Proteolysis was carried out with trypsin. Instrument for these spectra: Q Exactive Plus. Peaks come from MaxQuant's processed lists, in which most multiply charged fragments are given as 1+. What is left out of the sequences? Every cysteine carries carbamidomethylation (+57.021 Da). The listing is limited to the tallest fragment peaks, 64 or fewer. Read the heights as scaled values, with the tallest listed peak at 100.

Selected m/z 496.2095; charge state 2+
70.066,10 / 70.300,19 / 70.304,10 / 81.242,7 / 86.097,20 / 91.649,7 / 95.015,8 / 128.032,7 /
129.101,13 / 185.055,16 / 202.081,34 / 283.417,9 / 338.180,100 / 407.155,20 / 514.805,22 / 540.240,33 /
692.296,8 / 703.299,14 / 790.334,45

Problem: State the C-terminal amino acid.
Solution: Arginine (R).

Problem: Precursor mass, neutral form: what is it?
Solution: With 1.00728 as the proton mass, (m/z − 1.00728) × 2 = 990.404 Da.

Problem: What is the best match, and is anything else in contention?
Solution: SNSYSDYR [99%]

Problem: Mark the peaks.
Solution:
185.055 → b2-NH3
202.081 → b2
338.180 → y2
540.240 → y4
703.299 → y5
790.334 → y6